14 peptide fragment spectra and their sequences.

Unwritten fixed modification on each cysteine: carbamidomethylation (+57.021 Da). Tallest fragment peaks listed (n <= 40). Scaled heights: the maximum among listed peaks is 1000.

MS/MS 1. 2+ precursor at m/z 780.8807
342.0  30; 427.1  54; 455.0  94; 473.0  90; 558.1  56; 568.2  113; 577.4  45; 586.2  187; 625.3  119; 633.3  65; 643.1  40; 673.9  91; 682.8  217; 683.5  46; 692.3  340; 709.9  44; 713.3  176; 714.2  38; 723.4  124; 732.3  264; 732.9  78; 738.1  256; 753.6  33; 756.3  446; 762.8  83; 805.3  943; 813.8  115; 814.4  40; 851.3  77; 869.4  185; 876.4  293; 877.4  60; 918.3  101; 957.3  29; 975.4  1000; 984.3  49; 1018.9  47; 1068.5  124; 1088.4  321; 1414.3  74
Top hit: EDDIIGILDTDDVK (almost certain)
Formula: C66H109N15O28
Calculated monoisotopic mass: 1559.7566 Da
Organism: Oryza sativa
Neutral mass: 1559.747 Da
Annotation:
342.0  30 (b3-H2O); 427.1  54 (unknown); 455.0  94 (b4-H2O); 473.0  90 (b4); 558.1  56 (a5); 568.2  113 (b5-H2O); 577.4  45 (unknown); 586.2  187 (b5); 625.3  119 (b6-H2O); 633.3  65 (unknown); 643.1  40 (b6); 673.9  91 (unknown); 682.8  217 (unknown); 683.5  46 (unknown); 692.3  340 (y6); 709.9  44 (unknown); 713.3  176 (unknown); 714.2  38 (unknown); 723.4  124 (unknown); 732.3  264 (unknown); 732.9  78 (unknown); 738.1  256 (b7-H2O); 753.6  33 (unknown); 756.3  446 (b7); 762.8  83 (unknown); 805.3  943 (y7); 813.8  115 (unknown); 814.4  40 (unknown); 851.3  77 (b8-H2O); 869.4  185 (b8); 876.4  293 (unknown); 877.4  60 (unknown); 918.3  101 (y8); 957.3  29 (y9-H2O); 975.4  1000 (y9); 984.3  49 (b9); 1018.9  47 (unknown); 1068.5  124 (unknown); 1088.4  321 (y10); 1414.3  74 (unknown)

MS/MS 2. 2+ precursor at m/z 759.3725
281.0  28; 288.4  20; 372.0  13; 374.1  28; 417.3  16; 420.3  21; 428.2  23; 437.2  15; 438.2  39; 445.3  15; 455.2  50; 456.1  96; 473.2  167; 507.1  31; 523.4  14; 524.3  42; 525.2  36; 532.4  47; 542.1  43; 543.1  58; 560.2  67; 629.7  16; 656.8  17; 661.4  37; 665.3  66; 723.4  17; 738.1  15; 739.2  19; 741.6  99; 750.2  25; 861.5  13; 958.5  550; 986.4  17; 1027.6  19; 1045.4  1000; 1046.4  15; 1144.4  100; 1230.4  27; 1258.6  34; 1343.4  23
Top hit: TSANVSPVTEDEIR (almost certain)
Formula: C62H104N18O26
Calculated monoisotopic mass: 1516.7369 Da
Neutral mass: 1516.730 Da
Annotation:
281.0  28 (unknown); 288.4  20 (unknown); 372.0  13 (unknown); 374.1  28 (b4); 417.3  16 (unknown); 420.3  21 (unknown); 428.2  23 (unknown); 437.2  15 (unknown); 438.2  39 (unknown); 445.3  15 (unknown); 455.2  50 (b5-H2O); 456.1  96 (b5-NH3); 473.2  167 (b5); 507.1  31 (unknown); 523.4  14 (unknown); 524.3  42 (unknown); 525.2  36 (unknown); 532.4  47 (unknown); 542.1  43 (b6-H2O); 543.1  58 (b6-NH3); 560.2  67 (b6); 629.7  16 (unknown); 656.8  17 (unknown); 661.4  37 (y5); 665.3  66 (y12++); 723.4  17 (unknown); 738.1  15 (unknown); 739.2  19 (unknown); 741.6  99 (unknown); 750.2  25 (parent-H2O++); 861.5  13 (unknown); 958.5  550 (y8); 986.4  17 (b10); 1027.6  19 (unknown); 1045.4  1000 (y9); 1046.4  15 (y9 iso1); 1144.4  100 (y10); 1230.4  27 (b12); 1258.6  34 (y11); 1343.4  23 (b13)

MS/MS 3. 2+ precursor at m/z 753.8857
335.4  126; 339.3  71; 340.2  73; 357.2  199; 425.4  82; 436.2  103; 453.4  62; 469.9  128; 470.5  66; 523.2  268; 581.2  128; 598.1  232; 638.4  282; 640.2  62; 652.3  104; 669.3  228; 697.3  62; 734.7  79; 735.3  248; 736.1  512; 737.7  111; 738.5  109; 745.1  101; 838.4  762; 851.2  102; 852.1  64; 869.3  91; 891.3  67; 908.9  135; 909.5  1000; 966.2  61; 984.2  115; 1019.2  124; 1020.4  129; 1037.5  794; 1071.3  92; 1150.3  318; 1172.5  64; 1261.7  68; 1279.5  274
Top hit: INELQASLDSTTSK (almost certain)
Formula: C62H107N17O26
Calculated monoisotopic mass: 1505.7573 Da
Neutral mass: 1505.757 Da
Annotation:
335.4  126 (y3); 339.3  71 (b3-H2O); 340.2  73 (b3-NH3); 357.2  199 (b3); 425.4  82 (unknown); 436.2  103 (y4); 453.4  62 (b4-NH3); 469.9  128 (unknown); 470.5  66 (unknown); 523.2  268 (y5); 581.2  128 (b5-NH3); 598.1  232 (b5); 638.4  282 (y6); 640.2  62 (y12++); 652.3  104 (b6-NH3); 669.3  228 (b6); 697.3  62 (y13++); 734.7  79 (unknown); 735.3  248 (unknown); 736.1  512 (unknown); 737.7  111 (unknown); 738.5  109 (unknown); 745.1  101 (parent-H2O++); 838.4  762 (y8); 851.2  102 (unknown); 852.1  64 (unknown); 869.3  91 (b8); 891.3  67 (y9-H2O); 908.9  135 (unknown); 909.5  1000 (y9); 966.2  61 (unknown); 984.2  115 (unknown); 1019.2  124 (unknown); 1020.4  129 (y10-NH3); 1037.5  794 (y10); 1071.3  92 (b10); 1150.3  318 (y11); 1172.5  64 (b11); 1261.7  68 (y12-H2O); 1279.5  274 (y12)

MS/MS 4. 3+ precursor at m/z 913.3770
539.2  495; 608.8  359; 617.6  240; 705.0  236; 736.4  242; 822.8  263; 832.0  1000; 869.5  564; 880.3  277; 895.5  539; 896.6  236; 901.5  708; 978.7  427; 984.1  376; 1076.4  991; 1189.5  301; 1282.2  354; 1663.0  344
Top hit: DGEDDFMHEIAEDGTPNESTMEIR (highly likely)
Formula: C111H168N30O47S2
Calculated monoisotopic mass: 2737.1120 Da
Organism: Oryza sativa
Neutral mass: 2737.109 Da
Annotation:
539.2  495 (b9++ or y9++); 608.8  359 (unknown); 617.6  240 (y11++); 705.0  236 (unknown); 736.4  242 (y6); 822.8  263 (b15-H2O++ or y15-H2O++); 832.0  1000 (y15++ or b15++); 869.5  564 (unknown); 880.3  277 (b16++); 895.5  539 (unknown); 896.6  236 (unknown); 901.5  708 (unknown); 978.7  427 (unknown); 984.1  376 (unknown); 1076.4  991 (b9 or y9); 1189.5  301 (b10); 1282.2  354 (unknown); 1663.0  344 (y15)

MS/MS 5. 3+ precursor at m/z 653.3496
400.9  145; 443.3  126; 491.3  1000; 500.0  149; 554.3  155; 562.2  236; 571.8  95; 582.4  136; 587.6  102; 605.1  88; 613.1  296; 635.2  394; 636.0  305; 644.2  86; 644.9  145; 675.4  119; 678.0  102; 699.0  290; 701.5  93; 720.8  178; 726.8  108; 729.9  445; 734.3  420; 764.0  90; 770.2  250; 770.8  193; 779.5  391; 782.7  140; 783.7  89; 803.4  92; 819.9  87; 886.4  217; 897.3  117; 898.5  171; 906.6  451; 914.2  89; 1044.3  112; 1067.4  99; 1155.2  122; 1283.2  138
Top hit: DADVVISTLGALQIADQTK (almost certain)
Formula: C84H144N22O31
Calculated monoisotopic mass: 1957.0368 Da
Neutral mass: 1957.027 Da
Annotation:
400.9  145 (b4); 443.3  126 (unknown); 491.3  1000 (y4); 500.0  149 (b5); 554.3  155 (unknown); 562.2  236 (y5); 571.8  95 (unknown); 582.4  136 (unknown); 587.6  102 (unknown); 605.1  88 (unknown); 613.1  296 (b6); 635.2  394 (unknown); 636.0  305 (unknown); 644.2  86 (unknown); 644.9  145 (unknown); 675.4  119 (y6); 678.0  102 (unknown); 699.0  290 (b14++); 701.5  93 (unknown); 720.8  178 (y14-H2O++); 726.8  108 (unknown); 729.9  445 (y14++); 734.3  420 (b15++); 764.0  90 (unknown); 770.2  250 (unknown); 770.8  193 (unknown); 779.5  391 (y15++); 782.7  140 (b16-H2O++); 783.7  89 (unknown); 803.4  92 (y7); 819.9  87 (y16-H2O++); 886.4  217 (y17++); 897.3  117 (b18-H2O++); 898.5  171 (unknown); 906.6  451 (b18++); 914.2  89 (b9); 1044.3  112 (y10); 1067.4  99 (unknown); 1155.2  122 (unknown); 1283.2  138 (unknown)

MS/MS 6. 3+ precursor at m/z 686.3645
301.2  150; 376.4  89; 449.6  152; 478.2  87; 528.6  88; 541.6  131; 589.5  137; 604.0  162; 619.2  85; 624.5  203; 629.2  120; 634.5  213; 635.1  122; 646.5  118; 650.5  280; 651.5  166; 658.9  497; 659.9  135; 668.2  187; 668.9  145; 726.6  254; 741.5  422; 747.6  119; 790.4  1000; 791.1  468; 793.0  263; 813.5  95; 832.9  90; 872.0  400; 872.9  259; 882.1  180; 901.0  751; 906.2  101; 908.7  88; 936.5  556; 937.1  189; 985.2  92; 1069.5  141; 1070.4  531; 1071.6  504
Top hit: DAAGYGAALADALRPTPGLTR (highly likely)
Formula: C89H145N27O29
Calculated monoisotopic mass: 2056.0702 Da
Organism: Oryza sativa
Neutral mass: 2056.072 Da
Annotation:
301.2  150 (unknown); 376.4  89 (unknown); 449.6  152 (unknown); 478.2  87 (b5); 528.6  88 (unknown); 541.6  131 (y10++); 589.5  137 (unknown); 604.0  162 (unknown); 619.2  85 (unknown); 624.5  203 (y19+++); 629.2  120 (unknown); 634.5  213 (y12++); 635.1  122 (unknown); 646.5  118 (unknown); 650.5  280 (unknown); 651.5  166 (unknown); 658.9  497 (b14++); 659.9  135 (unknown); 668.2  187 (unknown); 668.9  145 (unknown); 726.6  254 (y14++); 741.5  422 (y7); 747.6  119 (unknown); 790.4  1000 (b9 or y16++); 791.1  468 (unknown); 793.0  263 (unknown); 813.5  95 (unknown); 832.9  90 (unknown); 872.0  400 (y17++); 872.9  259 (unknown); 882.1  180 (unknown); 901.0  751 (y18++); 906.2  101 (unknown); 908.7  88 (unknown); 936.5  556 (y19++); 937.1  189 (unknown); 985.2  92 (unknown); 1069.5  141 (unknown); 1070.4  531 (unknown); 1071.6  504 (unknown)

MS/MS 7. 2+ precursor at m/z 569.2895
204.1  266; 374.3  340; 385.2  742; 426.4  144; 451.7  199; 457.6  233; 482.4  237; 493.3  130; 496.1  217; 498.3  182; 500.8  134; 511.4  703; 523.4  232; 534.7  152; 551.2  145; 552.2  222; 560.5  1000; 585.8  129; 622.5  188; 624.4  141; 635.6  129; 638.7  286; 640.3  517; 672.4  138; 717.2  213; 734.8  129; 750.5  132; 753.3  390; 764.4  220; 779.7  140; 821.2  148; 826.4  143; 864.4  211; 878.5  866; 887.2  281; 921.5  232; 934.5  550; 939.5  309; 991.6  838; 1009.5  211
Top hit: (pyro)-QLCLEHGIGK (almost certain)
Formula: C49H80N14O15S
Calculated monoisotopic mass: 1136.5648 Da
Organism: Oryza sativa
Neutral mass: 1136.564 Da
Annotation:
204.1  266 (y2); 374.3  340 (y4); 385.2  742 (b3); 426.4  144 (unknown); 451.7  199 (unknown); 457.6  233 (unknown); 482.4  237 (unknown); 493.3  130 (y5-H2O); 496.1  217 (unknown); 498.3  182 (b4); 500.8  134 (unknown); 511.4  703 (y5); 523.4  232 (unknown); 534.7  152 (unknown); 551.2  145 (unknown); 552.2  222 (unknown); 560.5  1000 (parent-H2O++); 585.8  129 (unknown); 622.5  188 (unknown); 624.4  141 (unknown); 635.6  129 (unknown); 638.7  286 (unknown); 640.3  517 (y6); 672.4  138 (unknown); 717.2  213 (unknown); 734.8  129 (unknown); 750.5  132 (unknown); 753.3  390 (y7); 764.4  220 (b6); 779.7  140 (unknown); 821.2  148 (unknown); 826.4  143 (unknown); 864.4  211 (unknown); 878.5  866 (unknown); 887.2  281 (unknown); 921.5  232 (unknown); 934.5  550 (b8); 939.5  309 (unknown); 991.6  838 (b9); 1009.5  211 (unknown)

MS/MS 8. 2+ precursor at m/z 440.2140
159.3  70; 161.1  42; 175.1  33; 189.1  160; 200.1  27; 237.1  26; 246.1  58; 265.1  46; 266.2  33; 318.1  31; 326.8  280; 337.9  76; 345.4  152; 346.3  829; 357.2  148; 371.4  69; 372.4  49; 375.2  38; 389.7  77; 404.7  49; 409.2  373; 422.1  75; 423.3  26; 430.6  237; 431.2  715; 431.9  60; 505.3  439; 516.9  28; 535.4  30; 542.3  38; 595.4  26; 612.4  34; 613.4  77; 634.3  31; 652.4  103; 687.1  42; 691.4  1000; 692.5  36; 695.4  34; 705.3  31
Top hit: TSWCVAR (almost certain)
Formula: C37H58N12O11S
Calculated monoisotopic mass: 878.4069 Da
Neutral mass: 878.413 Da
Annotation:
159.3  70 (unknown); 161.1  42 (a2); 175.1  33 (y1); 189.1  160 (b2); 200.1  27 (unknown); 237.1  26 (unknown); 246.1  58 (y2); 265.1  46 (unknown); 266.2  33 (unknown); 318.1  31 (unknown); 326.8  280 (unknown); 337.9  76 (unknown); 345.4  152 (y3); 346.3  829 (y5++); 357.2  148 (b3-H2O); 371.4  69 (unknown); 372.4  49 (unknown); 375.2  38 (b3); 389.7  77 (y6++); 404.7  49 (unknown); 409.2  373 (unknown); 422.1  75 (unknown); 423.3  26 (unknown); 430.6  237 (unknown); 431.2  715 (parent-H2O++); 431.9  60 (unknown); 505.3  439 (y4); 516.9  28 (unknown); 535.4  30 (unknown); 542.3  38 (unknown); 595.4  26 (unknown); 612.4  34 (unknown); 613.4  77 (unknown); 634.3  31 (b5); 652.4  103 (unknown); 687.1  42 (unknown); 691.4  1000 (y5); 692.5  36 (y5 iso1); 695.4  34 (unknown); 705.3  31 (b6)

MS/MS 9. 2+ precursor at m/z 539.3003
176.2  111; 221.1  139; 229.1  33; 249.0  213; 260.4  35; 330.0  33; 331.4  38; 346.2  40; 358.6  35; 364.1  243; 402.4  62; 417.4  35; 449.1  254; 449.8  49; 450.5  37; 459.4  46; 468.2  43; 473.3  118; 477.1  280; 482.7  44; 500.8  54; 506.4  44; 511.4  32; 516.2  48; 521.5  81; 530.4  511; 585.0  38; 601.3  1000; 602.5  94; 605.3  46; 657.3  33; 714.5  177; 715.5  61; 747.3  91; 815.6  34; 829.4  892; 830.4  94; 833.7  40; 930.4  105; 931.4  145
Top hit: FTDLGAAAALK (almost certain)
Formula: C49H80N12O15
Calculated monoisotopic mass: 1076.5866 Da
Neutral mass: 1076.586 Da
Annotation:
176.2  111 (unknown); 221.1  139 (a2); 229.1  33 (unknown); 249.0  213 (b2); 260.4  35 (unknown); 330.0  33 (unknown); 331.4  38 (unknown); 346.2  40 (b3-H2O); 358.6  35 (unknown); 364.1  243 (b3); 402.4  62 (unknown); 417.4  35 (unknown); 449.1  254 (a4); 449.8  49 (unknown); 450.5  37 (unknown); 459.4  46 (unknown); 468.2  43 (unknown); 473.3  118 (y5); 477.1  280 (b4); 482.7  44 (unknown); 500.8  54 (unknown); 506.4  44 (unknown); 511.4  32 (unknown); 516.2  48 (b5-H2O); 521.5  81 (unknown); 530.4  511 (parent-H2O++); 585.0  38 (unknown); 601.3  1000 (y7); 602.5  94 (y7 iso1); 605.3  46 (b6); 657.3  33 (unknown); 714.5  177 (y8); 715.5  61 (y8 iso1); 747.3  91 (b8); 815.6  34 (unknown); 829.4  892 (y9); 830.4  94 (y9 iso1); 833.7  40 (unknown); 930.4  105 (y10); 931.4  145 (b10)

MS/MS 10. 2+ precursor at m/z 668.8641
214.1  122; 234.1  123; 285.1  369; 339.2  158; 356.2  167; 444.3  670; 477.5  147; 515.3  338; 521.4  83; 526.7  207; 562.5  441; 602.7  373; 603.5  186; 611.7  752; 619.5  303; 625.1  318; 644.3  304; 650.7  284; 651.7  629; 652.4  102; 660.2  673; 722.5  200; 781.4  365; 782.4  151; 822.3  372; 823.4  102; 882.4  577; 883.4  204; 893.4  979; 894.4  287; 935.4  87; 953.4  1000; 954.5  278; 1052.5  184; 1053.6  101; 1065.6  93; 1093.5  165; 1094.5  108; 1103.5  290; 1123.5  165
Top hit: VNAVATHEAPLSK (almost certain)
Formula: C58H97N17O19
Calculated monoisotopic mass: 1335.7147 Da
Neutral mass: 1335.714 Da
Annotation:
214.1  122 (b2); 234.1  123 (y2); 285.1  369 (b3); 339.2  158 (unknown); 356.2  167 (a4); 444.3  670 (y4); 477.5  147 (y9++); 515.3  338 (y5); 521.4  83 (unknown); 526.7  207 (y10++); 562.5  441 (y11++); 602.7  373 (unknown); 603.5  186 (unknown); 611.7  752 (unknown); 619.5  303 (y12++); 625.1  318 (unknown); 644.3  304 (y6); 650.7  284 (unknown); 651.7  629 (unknown); 652.4  102 (unknown); 660.2  673 (parent-H2O++); 722.5  200 (unknown); 781.4  365 (y7); 782.4  151 (y7 iso1); 822.3  372 (b8); 823.4  102 (b8 iso1); 882.4  577 (y8); 883.4  204 (y8 iso1); 893.4  979 (b9); 894.4  287 (b9 iso1); 935.4  87 (y9-H2O); 953.4  1000 (y9); 954.5  278 (y9 iso1); 1052.5  184 (y10); 1053.6  101 (y10 iso1); 1065.6  93 (unknown); 1093.5  165 (unknown); 1094.5  108 (unknown); 1103.5  290 (b11); 1123.5  165 (y11)

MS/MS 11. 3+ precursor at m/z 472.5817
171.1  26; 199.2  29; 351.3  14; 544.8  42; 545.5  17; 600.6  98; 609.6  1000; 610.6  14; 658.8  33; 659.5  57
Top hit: VVEEEEVRLEGK (highly likely)
Formula: C60H102N16O23
Calculated monoisotopic mass: 1414.7304 Da
Neutral mass: 1414.723 Da
Annotation:
171.1  26 (a2); 199.2  29 (b2); 351.3  14 (unknown); 544.8  42 (y9++); 545.5  17 (unknown); 600.6  98 (y10-H2O++); 609.6  1000 (y10++); 610.6  14 (unknown); 658.8  33 (y11++); 659.5  57 (unknown)

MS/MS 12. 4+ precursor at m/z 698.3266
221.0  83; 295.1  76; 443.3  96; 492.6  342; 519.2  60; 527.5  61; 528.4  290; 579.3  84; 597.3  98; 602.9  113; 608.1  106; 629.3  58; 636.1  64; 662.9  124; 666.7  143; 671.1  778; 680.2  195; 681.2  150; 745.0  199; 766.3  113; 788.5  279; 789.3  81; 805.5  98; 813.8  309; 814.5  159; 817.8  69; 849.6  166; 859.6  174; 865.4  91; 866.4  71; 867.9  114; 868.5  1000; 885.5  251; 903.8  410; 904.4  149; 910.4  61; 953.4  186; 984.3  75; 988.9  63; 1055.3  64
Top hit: AHTDEIFAVACSPTDASLVASGGKDDR (highly likely)
Formula: C116H184N34O44S
Calculated monoisotopic mass: 2789.2926 Da
Organism: Oryza sativa
Neutral mass: 2789.277 Da
Annotation:
221.0  83 (unknown); 295.1  76 (unknown); 443.3  96 (b8++); 492.6  342 (b9++); 519.2  60 (unknown); 527.5  61 (unknown); 528.4  290 (b10++); 579.3  84 (y17+++ or y12-H2O++); 597.3  98 (unknown); 602.9  113 (unknown); 608.1  106 (unknown); 629.3  58 (y6-H2O); 636.1  64 (y19+++); 662.9  124 (unknown); 666.7  143 (unknown); 671.1  778 (unknown); 680.2  195 (unknown); 681.2  150 (unknown); 745.0  199 (y15++); 766.3  113 (unknown); 788.5  279 (y16++ or y8-NH3); 789.3  81 (unknown); 805.5  98 (y8); 813.8  309 (unknown); 814.5  159 (b7); 817.8  69 (unknown); 849.6  166 (unknown); 859.6  174 (y17-H2O++); 865.4  91 (unknown); 866.4  71 (unknown); 867.9  114 (unknown); 868.5  1000 (y17++); 885.5  251 (b8); 903.8  410 (y18++); 904.4  149 (y9); 910.4  61 (unknown); 953.4  186 (y19++); 984.3  75 (unknown); 988.9  63 (y20++); 1055.3  64 (unknown)

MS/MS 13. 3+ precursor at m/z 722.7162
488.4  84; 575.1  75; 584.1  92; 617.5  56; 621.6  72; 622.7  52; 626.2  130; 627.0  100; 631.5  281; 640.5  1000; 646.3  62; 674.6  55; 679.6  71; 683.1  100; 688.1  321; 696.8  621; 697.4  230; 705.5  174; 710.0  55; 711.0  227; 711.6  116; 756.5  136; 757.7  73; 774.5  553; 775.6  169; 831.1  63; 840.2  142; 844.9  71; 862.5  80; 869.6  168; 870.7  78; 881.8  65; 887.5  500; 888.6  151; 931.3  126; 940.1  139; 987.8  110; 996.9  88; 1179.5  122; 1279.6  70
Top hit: APEHTVLGSCNILGTQTVLR (highly likely)
Formula: C92H156N28O30S
Calculated monoisotopic mass: 2165.1263 Da
Neutral mass: 2165.127 Da
Annotation:
488.4  84 (y4); 575.1  75 (unknown); 584.1  92 (b11++); 617.5  56 (b6-H2O); 621.6  72 (unknown); 622.7  52 (unknown); 626.2  130 (unknown); 627.0  100 (unknown); 631.5  281 (b12-H2O++); 640.5  1000 (b12++); 646.3  62 (unknown); 674.6  55 (unknown); 679.6  71 (unknown); 683.1  100 (unknown); 688.1  321 (b13-H2O++); 696.8  621 (b13++); 697.4  230 (unknown); 705.5  174 (unknown); 710.0  55 (y13++); 711.0  227 (unknown); 711.6  116 (unknown); 756.5  136 (y7-H2O); 757.7  73 (y7-H2O iso1); 774.5  553 (y7); 775.6  169 (y7 iso1); 831.1  63 (b16-H2O++); 840.2  142 (b16++); 844.9  71 (unknown); 862.5  80 (unknown); 869.6  168 (y8-H2O); 870.7  78 (y8-H2O iso1); 881.8  65 (unknown); 887.5  500 (y8); 888.6  151 (y8 iso1); 931.3  126 (b18-H2O++); 940.1  139 (b18++); 987.8  110 (b19-H2O++); 996.9  88 (b19++); 1179.5  122 (unknown); 1279.6  70 (b12)

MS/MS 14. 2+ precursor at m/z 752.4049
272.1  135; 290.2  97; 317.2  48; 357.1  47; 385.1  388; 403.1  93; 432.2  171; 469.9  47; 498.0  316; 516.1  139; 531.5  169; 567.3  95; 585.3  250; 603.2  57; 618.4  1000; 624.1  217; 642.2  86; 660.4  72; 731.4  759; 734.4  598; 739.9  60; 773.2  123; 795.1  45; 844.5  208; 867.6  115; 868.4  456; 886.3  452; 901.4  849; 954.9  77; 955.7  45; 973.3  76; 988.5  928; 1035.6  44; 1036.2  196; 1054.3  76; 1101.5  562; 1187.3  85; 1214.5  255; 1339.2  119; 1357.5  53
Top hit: ECILSGLLSVDGLK (almost certain)
Formula: C65H114N16O22S
Calculated monoisotopic mass: 1502.8014 Da
Neutral mass: 1502.795 Da
Annotation:
272.1  135 (b2-H2O); 290.2  97 (b2); 317.2  48 (y3); 357.1  47 (y7-H2O++); 385.1  388 (b3-H2O); 403.1  93 (b3); 432.2  171 (y4); 469.9  47 (unknown); 498.0  316 (b4-H2O); 516.1  139 (b4); 531.5  169 (y5); 567.3  95 (unknown); 585.3  250 (b5-H2O); 603.2  57 (b5); 618.4  1000 (y6); 624.1  217 (unknown); 642.2  86 (b6-H2O); 660.4  72 (b6); 731.4  759 (y7); 734.4  598 (unknown); 739.9  60 (unknown); 773.2  123 (b7); 795.1  45 (unknown); 844.5  208 (y8); 867.6  115 (unknown); 868.4  456 (b8-H2O); 886.3  452 (b8); 901.4  849 (y9); 954.9  77 (unknown); 955.7  45 (unknown); 973.3  76 (b9); 988.5  928 (y10); 1035.6  44 (unknown); 1036.2  196 (unknown); 1054.3  76 (b10-H2O); 1101.5  562 (y11); 1187.3  85 (b11); 1214.5  255 (y12); 1339.2  119 (unknown); 1357.5  53 (unknown)

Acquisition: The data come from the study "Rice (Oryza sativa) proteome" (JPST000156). The sample under study is from Oryza sativa. Digestion: trypsin. MS instrument: LTQ Orbitrap. Fragments were measured at unit resolution, so match them within 0.5 m/z.